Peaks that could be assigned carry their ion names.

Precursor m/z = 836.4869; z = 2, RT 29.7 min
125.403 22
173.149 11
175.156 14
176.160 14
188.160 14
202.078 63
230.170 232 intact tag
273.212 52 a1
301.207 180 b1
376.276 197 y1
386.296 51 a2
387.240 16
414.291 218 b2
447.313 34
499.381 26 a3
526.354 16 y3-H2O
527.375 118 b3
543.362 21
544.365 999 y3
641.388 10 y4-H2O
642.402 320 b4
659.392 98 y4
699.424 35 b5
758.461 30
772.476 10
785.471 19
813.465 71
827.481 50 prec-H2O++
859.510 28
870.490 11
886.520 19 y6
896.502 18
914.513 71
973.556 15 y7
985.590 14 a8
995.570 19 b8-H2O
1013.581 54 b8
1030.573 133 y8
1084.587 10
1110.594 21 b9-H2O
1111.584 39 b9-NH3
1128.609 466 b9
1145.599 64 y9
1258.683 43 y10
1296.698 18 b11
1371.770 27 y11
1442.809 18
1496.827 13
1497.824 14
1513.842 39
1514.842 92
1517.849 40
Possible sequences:
1. [+229.1629]-AIIDGSINDAPK[+229.1629] - more likely than not
Observed mass: 1670.959 Da

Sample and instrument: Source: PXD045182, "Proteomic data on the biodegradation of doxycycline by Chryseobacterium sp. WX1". Taxon: Chryseobacterium sp. P567. Experimental condition: strain: WX1; material: cells; time: 24 h; medium: doxycycline degradation medium. Cleavage enzyme: trypsin. For these measurements the instrument was Orbitrap Exploris 480 and fragmentation was done by HCD.